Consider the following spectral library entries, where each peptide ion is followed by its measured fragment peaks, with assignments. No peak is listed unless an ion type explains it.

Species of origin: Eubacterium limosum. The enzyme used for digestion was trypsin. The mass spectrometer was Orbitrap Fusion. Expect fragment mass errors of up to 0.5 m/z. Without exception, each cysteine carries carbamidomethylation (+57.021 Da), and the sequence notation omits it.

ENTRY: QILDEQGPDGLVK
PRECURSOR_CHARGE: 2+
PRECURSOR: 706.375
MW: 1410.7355
Mass, Relative intensity, Annotation
246.29, 34, y2
337.25, 25, b3-H2O
416.29, 43, y4
453.34, 25, b4-NH3
529.54, 43, y10²⁺
582.44, 49, b5-NH3
585.82, 48, y11²⁺
599.22, 35, b5
628.41, 48, y6
685.45, 283, y7
686.45, 84, y7 isotope
697.57, 999, prec-H2O²⁺
767.44, 71, b7-NH3
768.38, 26, b7-NH3 isotope
813.45, 75, y8
1149.73, 35, b11-NH3
1170.66, 164, y11
1171.65, 57, y11 isotope
1266.66, 30, y12-NH3
Confidence: secure, 99%

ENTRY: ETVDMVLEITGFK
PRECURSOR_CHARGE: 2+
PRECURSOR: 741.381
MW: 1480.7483
Mass, Relative intensity, Annotation
351.21, 292, y3
427.13, 152, b4-H2O
452.27, 310, y4
558.28, 288, b5-H2O
565.40, 223, y5
657.33, 491, b6-H2O
658.39, 161, b6-H2O isotope
675.38, 151, b6
694.42, 508, y6
695.46, 104, y6 isotope
770.40, 168, b7-H2O
788.40, 131, b7
807.53, 999, y7
808.48, 359, y7 isotope
899.40, 167, b8-H2O
906.57, 353, y8
907.66, 132, y8 isotope
1012.53, 176, b9-H2O
1037.66, 148, y9
1113.62, 140, b10-H2O
1131.59, 136, b10
1152.73, 207, y10
1153.63, 108, y10 isotope
1335.68, 156, b12
Confidence: secure, 99%